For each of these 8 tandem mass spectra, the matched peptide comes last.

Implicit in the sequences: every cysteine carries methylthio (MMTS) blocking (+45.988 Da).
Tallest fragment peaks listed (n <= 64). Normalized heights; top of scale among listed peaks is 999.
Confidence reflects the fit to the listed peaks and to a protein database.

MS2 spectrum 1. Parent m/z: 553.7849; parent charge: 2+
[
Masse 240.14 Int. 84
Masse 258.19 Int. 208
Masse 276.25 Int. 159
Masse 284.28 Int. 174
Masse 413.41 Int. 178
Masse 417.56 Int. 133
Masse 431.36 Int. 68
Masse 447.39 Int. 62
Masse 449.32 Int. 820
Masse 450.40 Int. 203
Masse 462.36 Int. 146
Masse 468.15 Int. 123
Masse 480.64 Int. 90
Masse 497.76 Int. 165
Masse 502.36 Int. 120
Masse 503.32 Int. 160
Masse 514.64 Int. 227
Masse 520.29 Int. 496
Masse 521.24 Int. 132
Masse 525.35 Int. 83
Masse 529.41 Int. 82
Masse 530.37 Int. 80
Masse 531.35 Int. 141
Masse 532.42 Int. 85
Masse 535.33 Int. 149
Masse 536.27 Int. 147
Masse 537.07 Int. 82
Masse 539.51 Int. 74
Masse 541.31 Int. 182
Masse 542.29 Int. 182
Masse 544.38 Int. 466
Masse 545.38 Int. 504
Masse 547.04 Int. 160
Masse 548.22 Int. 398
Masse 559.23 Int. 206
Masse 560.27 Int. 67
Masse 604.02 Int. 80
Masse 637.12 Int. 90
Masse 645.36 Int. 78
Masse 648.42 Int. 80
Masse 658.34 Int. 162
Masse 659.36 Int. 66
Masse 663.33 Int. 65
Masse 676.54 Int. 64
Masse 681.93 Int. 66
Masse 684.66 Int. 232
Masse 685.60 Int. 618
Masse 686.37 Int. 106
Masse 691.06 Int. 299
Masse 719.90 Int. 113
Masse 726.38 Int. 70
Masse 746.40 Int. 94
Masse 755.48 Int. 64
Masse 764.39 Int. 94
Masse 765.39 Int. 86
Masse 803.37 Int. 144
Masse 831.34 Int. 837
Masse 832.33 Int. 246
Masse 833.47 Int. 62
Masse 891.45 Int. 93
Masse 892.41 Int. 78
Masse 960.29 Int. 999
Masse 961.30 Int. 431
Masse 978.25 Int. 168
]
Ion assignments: b7 960.29, b6 831.34, b3 449.32, prec-H2O 2+ 544.38, b7 isotope 961.30, b4 548.22, b6 isotope 832.33, y4 559.23, b3 isotope 450.40, y5 658.34, y2 276.25, a6 803.37, b5 645.36, y4 isotope 560.27, y5 isotope 659.36
Top candidate: RYEVPWEK (firm, 99%)
Modifications: none; Monoisotopic mass: 1105.5556 Da; Cleavages seen: 5 of 7; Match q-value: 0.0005; Source protein: Uncharacterized protein (BEMITA_LOCUS3699, A0A9P0A5J3); Protein positions: 29-36

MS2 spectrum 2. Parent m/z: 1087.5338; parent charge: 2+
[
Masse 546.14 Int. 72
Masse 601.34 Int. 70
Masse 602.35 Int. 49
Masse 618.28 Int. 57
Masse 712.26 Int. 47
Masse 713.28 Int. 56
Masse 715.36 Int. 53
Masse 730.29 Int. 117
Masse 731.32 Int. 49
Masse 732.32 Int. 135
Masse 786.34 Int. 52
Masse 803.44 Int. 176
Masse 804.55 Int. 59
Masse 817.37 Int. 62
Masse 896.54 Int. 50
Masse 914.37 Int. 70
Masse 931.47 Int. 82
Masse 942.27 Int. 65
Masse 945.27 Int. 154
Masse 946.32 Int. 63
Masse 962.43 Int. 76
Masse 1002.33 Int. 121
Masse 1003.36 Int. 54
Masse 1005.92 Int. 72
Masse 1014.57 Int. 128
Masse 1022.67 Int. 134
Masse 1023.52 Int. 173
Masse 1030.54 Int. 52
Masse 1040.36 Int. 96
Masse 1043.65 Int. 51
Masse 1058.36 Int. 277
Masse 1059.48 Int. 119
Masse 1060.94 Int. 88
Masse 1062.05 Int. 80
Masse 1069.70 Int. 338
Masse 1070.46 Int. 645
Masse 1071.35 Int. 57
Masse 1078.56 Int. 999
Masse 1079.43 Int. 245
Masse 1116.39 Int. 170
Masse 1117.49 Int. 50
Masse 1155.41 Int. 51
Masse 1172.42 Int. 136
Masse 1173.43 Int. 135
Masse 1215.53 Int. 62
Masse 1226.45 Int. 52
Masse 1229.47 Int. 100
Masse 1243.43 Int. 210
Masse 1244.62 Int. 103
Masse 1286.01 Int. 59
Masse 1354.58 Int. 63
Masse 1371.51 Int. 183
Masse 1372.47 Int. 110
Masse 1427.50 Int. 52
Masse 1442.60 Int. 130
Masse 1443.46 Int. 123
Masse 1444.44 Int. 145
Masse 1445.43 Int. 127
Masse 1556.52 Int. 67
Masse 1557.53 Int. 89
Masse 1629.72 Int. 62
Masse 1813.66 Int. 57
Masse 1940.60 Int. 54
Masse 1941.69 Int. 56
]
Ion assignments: prec-H2O 2+ 1078.56, b9 1058.36, b11 1243.43, b12 1371.51, y7 803.44, y10 1116.39, b8 945.27, y13 1444.44, b10 1172.42, y6 732.32, b13 1442.60, y13 isotope 1445.43, b13 isotope 1443.46, y9 1002.33, b9 isotope 1059.48, b6 730.29, b12 isotope 1372.47, b11 isotope 1244.62, y11 1229.47, b9-H2O 1040.36, y14 1557.53, y8 931.47, b4 546.14, y8-NH3 914.37, b14 1556.52, b12-NH3 1354.58, b8 isotope 946.32, b7 817.37, a11 1215.53, y7 isotope 804.55, y5 618.28, y9 isotope 1003.36, b11-NH3 1226.45, y7-NH3 786.34, y13-NH3 1427.50, b10-NH3 1155.41, y10 isotope 1117.49, b6 isotope 731.32, b6-H2O 712.26
Top candidate: ERMEALSQLNAQANQQQSK (firm, 99%)
Modifications: none; Monoisotopic mass: 2173.0546 Da; Cleavages seen: 11 of 18; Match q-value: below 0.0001; Source protein: COX assembly mitochondrial protein (BEMITA_LOCUS8309, A0A9P0AEF4); Protein positions: 123-141

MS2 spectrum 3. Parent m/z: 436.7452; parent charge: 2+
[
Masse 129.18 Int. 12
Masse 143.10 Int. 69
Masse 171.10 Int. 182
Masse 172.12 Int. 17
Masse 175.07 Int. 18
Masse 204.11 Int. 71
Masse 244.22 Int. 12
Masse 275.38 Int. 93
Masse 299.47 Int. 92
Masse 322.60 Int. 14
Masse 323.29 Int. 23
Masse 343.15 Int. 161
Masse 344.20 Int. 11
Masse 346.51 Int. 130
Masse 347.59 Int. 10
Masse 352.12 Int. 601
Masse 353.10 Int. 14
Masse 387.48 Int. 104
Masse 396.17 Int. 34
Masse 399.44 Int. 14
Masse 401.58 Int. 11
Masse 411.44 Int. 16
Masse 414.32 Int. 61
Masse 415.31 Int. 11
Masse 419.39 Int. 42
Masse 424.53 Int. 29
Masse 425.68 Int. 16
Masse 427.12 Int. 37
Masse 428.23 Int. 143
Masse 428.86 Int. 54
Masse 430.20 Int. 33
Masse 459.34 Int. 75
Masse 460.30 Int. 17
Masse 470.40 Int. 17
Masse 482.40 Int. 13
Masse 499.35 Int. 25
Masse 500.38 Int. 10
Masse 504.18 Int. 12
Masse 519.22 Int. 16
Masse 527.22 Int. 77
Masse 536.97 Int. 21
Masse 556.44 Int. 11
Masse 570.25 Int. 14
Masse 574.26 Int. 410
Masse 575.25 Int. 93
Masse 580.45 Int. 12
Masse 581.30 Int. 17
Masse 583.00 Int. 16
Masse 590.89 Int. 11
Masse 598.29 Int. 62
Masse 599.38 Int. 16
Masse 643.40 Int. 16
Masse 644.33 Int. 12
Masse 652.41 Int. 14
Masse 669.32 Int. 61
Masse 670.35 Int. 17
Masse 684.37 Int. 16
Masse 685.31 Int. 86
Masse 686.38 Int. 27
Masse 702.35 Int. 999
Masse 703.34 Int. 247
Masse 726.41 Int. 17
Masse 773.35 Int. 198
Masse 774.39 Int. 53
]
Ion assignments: y7 702.35, y7 2+ 352.12, y6 574.26, y7 isotope 703.34, y8 773.35, b2 171.10, y8 2+ 387.48, y6 isotope 575.25, y7-NH3 685.31, b5 527.22, y5 459.34, y2 204.11, a2 143.10, b6 598.29, b7 669.32, b4 414.32, y8 isotope 774.39, b4-H2O 396.17, y7-NH3 isotope 686.38, a5 499.35, b7 isotope 670.35, y5 isotope 460.30, b6 isotope 599.38, b4 isotope 415.31
Top candidate: VAQDIAAGK (firm, 99%)
Modifications: none; Monoisotopic mass: 871.4763 Da; Cleavages seen: 7 of 8; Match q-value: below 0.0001; Source protein: Trifunctional enzyme subunit alpha, mitochondrial (BEMITA_LOCUS118, A0AAI8Y632); Protein positions: 258-266

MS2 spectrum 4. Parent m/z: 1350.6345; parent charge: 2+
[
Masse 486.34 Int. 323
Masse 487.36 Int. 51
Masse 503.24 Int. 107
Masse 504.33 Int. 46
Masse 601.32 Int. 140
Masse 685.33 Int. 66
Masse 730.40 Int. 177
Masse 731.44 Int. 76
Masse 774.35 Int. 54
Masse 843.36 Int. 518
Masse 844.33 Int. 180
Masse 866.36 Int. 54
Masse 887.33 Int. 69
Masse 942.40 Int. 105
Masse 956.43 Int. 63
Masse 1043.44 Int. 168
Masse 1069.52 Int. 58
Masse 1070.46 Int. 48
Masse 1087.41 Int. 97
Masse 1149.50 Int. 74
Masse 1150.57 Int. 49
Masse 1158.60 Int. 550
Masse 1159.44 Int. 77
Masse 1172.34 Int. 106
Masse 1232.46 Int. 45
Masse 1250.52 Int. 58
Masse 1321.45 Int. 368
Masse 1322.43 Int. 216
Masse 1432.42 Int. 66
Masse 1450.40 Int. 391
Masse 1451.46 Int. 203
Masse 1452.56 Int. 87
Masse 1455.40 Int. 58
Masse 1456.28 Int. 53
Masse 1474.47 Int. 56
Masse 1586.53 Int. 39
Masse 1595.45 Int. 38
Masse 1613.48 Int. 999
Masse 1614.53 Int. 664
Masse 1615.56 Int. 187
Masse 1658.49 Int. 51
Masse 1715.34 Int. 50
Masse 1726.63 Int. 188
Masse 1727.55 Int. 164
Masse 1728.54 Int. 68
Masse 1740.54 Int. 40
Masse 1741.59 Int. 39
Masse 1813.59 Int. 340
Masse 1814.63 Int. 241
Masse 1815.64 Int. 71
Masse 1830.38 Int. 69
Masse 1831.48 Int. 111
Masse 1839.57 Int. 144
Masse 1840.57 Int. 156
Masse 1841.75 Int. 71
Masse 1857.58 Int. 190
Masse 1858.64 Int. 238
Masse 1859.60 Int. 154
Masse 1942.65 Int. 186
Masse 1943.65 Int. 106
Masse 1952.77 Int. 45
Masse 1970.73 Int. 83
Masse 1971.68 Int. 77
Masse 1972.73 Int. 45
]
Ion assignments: y13 1613.48, y13 isotope 1614.53, y19 2+ 1158.60, y7 843.36, y12 1450.40, y11 1321.45, y15 1813.59, y4 486.34, y15 isotope 1814.63, b16 isotope 1858.64, y11 isotope 1322.43, y12 isotope 1451.46, b16 1857.58, y14 1726.63, y16 1942.65, y7 isotope 844.33, y6 or a7 730.40, y9 1043.44, y14 isotope 1727.55, b16-H2O isotope 1840.57, b16-H2O 1839.57, y5 or a6 601.32, y16 isotope 1943.65, y10 1172.34, y8 942.40, b10 1087.41, b17 1970.73, b17 isotope 1971.68, y19-H2O 2+ 1149.50, b8 887.33, y12-H2O 1432.42, b9-H2O 956.43, b10-H2O 1069.52, b11 1250.52, y4 isotope 487.36, b10-H2O isotope 1070.46, b17-H2O 1952.77, b11-H2O 1232.46, b15-H2O 1740.54, b15-H2O isotope 1741.59, y13-H2O 1595.45
Top candidate: ITGLPFEESIYECETVIEDPEIK (firm, 99%)
Modifications: only the fixed ones; Monoisotopic mass: 2699.2598 Da; Cleavages seen: 13 of 22; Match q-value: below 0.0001; Source protein: Peptidase M24 domain-containing protein (BEMITA_LOCUS7304, A0A9P0ADD1); Protein positions: 330-352

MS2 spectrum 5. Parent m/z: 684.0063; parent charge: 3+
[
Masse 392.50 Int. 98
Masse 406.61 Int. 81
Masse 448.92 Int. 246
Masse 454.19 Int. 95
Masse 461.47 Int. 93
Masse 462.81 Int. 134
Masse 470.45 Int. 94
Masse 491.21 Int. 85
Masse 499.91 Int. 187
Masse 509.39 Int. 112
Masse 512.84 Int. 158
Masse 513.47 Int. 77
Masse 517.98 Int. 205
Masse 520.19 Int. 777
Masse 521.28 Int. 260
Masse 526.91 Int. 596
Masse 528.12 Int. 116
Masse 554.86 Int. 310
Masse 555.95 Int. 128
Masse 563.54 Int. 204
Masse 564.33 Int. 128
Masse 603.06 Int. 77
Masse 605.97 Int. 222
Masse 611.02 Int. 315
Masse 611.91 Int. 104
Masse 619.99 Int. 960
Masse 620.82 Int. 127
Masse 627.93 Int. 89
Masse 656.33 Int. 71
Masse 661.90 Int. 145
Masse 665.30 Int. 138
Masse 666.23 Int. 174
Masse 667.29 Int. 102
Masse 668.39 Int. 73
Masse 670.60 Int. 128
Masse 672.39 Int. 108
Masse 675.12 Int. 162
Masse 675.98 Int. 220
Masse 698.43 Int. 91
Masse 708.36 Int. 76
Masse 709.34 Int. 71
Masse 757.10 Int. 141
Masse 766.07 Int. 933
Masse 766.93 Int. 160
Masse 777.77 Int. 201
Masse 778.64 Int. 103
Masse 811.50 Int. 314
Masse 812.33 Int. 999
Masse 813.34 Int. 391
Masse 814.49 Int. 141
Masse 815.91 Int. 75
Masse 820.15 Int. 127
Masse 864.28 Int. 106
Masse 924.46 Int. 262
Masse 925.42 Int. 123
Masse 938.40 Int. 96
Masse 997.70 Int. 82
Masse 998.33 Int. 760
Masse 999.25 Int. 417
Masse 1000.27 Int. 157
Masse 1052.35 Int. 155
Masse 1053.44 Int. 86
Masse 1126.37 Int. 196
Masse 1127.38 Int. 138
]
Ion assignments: y6 812.33, b10 2+ 619.99, b12 2+ 766.07, y4 520.19, y7 998.33, b9 2+ 526.91, y7 isotope 999.25, y6 isotope 813.34, b10-H2O 2+ 611.02, b7 811.50, y8-H2O 2+ 554.86, b8 924.46, y4 isotope 521.28, y8 1126.37, y7 2+ 499.91, y5-NH3 666.23, y8 isotope 1127.38, b8 2+ 462.81, b8 isotope 925.42, b15 2+ 938.40, b6 698.43, y6 2+ or b7 2+ 406.61
Top candidate: HKFDGLLLQWEYPVCR (firm, 99%)
Modifications: only the fixed ones; Monoisotopic mass: 2048.9965 Da; Cleavages seen: 7 of 15; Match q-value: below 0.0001

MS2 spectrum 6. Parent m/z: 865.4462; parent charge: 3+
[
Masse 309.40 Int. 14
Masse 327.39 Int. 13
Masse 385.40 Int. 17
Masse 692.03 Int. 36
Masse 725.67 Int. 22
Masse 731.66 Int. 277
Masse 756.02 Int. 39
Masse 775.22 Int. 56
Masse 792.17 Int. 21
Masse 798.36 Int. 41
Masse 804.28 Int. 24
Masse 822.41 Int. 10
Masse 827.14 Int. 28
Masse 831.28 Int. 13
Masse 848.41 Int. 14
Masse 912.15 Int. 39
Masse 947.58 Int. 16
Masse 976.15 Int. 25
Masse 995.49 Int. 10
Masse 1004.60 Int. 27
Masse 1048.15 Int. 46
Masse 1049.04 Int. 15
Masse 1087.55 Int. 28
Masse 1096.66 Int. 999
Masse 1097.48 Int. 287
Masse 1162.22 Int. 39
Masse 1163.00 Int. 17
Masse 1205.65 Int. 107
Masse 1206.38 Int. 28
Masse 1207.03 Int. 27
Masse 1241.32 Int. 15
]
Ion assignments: y25 2+ 1096.66, y25 3+ 731.66, y27 2+ 1205.65, y24 2+ 1048.15, y16 2+ 756.02, y20 2+ 912.15, y26 2+ 1162.22, y14 2+ 692.03, y18 2+ 827.14, y23 2+ 1004.60, y22 2+ 976.15, y27 3+ 804.28
Top candidate: LASMPSGGAVAAAGAPAGGAPAAEKKEEK (good, 90%)
Modifications: none; Monoisotopic mass: 2593.3170 Da; Cleavages seen: 10 of 28; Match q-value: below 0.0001; Source protein: Large ribosomal subunit protein P2 (BEMITA_LOCUS4854, A0A9P0EZK1); Protein positions: 61-89

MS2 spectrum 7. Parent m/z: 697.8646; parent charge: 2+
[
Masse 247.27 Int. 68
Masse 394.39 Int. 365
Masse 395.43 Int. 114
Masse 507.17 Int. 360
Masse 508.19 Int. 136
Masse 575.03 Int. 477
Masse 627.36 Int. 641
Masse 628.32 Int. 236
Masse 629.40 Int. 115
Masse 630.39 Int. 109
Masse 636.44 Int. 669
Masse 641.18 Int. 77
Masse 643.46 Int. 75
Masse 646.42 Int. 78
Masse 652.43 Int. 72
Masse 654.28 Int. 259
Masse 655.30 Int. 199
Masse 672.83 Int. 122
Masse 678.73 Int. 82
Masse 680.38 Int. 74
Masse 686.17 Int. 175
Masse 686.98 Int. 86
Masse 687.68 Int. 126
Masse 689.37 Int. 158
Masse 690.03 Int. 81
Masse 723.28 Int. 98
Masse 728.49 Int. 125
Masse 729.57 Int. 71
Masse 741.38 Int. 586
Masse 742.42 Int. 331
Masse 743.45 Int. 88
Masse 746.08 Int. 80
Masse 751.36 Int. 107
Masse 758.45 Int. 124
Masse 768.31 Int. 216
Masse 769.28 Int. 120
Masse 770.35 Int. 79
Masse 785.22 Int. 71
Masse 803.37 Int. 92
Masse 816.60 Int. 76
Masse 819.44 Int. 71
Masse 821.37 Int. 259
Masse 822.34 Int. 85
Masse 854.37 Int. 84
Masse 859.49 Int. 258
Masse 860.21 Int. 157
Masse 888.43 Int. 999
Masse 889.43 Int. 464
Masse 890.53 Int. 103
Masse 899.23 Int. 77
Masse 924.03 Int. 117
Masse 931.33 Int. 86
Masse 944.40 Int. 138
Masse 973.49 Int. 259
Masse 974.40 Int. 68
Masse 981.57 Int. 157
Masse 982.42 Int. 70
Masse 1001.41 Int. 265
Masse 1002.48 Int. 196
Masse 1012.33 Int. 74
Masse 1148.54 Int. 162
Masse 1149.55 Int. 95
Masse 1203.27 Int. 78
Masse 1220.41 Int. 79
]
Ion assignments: y7 888.43, y5 627.36, y6 741.38, y9 2+ 575.03, y7 isotope 889.43, b4 507.17, y6 isotope 742.42, y8 1001.41, b5 654.28, y5 isotope 628.32, b6 768.31, y8 isotope 1002.48, y9 1148.54, b4 isotope 508.19, b6 isotope 769.28, b6-NH3 751.36, y9 isotope 1149.55
Top candidate: DMFLFNPELIR (good, 90%)
Modifications: none; Monoisotopic mass: 1393.7064 Da; Cleavages seen: 5 of 10; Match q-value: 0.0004; Source protein: C3H1-type domain-containing protein (BEMITA_LOCUS4286, A0A9P0EYY7); Protein positions: 287-297

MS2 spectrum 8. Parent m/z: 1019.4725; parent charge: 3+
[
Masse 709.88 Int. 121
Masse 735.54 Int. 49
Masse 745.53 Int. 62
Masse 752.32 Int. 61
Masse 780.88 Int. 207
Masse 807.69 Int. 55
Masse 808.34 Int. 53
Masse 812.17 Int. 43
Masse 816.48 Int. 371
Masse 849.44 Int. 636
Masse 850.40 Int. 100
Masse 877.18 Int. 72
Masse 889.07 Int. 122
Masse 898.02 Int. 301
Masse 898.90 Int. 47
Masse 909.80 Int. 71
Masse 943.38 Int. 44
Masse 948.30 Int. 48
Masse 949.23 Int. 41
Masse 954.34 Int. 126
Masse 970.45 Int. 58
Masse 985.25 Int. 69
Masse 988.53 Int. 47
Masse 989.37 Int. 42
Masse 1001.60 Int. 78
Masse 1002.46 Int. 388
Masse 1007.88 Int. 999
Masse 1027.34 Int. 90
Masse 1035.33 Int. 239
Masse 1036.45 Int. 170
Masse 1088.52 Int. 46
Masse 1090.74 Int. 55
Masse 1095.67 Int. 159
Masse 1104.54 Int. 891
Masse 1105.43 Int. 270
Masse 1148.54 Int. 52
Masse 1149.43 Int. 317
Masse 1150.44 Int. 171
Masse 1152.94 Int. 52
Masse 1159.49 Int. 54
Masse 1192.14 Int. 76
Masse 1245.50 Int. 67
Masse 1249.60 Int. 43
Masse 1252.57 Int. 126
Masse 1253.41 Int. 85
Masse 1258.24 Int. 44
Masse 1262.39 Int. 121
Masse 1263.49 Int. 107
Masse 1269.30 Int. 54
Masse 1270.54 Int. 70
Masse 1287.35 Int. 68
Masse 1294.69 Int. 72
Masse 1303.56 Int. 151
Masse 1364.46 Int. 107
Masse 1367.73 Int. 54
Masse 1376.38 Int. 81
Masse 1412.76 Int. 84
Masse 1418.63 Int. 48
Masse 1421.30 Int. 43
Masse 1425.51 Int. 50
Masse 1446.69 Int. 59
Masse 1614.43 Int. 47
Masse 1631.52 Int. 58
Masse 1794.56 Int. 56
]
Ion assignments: b20 2+ 1104.54, y8 849.44, b19-H2O 2+ 1002.46, b16 2+ 816.48, y10 1149.43, b17 2+ 898.02, y9 or y19 2+ 1035.33, b15 2+ 780.88, y10 isotope 1150.44, b20-H2O 2+ 1095.67, b24 2+ 1303.56, b18 2+ 954.34, b23 2+ 1252.57, b17-H2O 2+ 889.07, b13 2+ 709.88, y11 1262.39, y11 isotope 1263.49, y8 isotope 850.40, b25 2+ 1376.38, b12 1287.35, y11-NH3 1245.50, y7 752.32, b27-H2O 2+ 1446.69, b16 1631.52, b17 1794.56, b11 1159.49, b21 2+ 1152.94, y12 1425.51, b13 1418.63
Top candidate: QAIDDDSNQTAQMAAAYLNWPQATFASK (good, 90%)
Modifications: none; Monoisotopic mass: 3055.3982 Da; Cleavages seen: 12 of 27; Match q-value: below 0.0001; Source protein: Electron transfer flavoprotein subunit beta (BEMITA_LOCUS3692, A0A9P0EYD9); Protein positions: 123-150

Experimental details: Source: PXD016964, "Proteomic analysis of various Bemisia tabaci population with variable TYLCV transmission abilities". Biological source: Bemisia tabaci. Adults ground in liquid nitrogen, TCA-acetone precipitation, urea solubilisation, DTT reduction, MMTS blocking, trypsin digestion, SPE desalting; nanoLC C18 on LTQ Orbitrap Velos, top-10 DDA, triplicate injections with blanks. Conditions of this sample: material: whole adult insects; medium: cotton seedlings. The proteins were cleaved with trypsin. The instrument was LTQ Orbitrap Velos. MS2 resolution: low (0.5 m/z tolerance).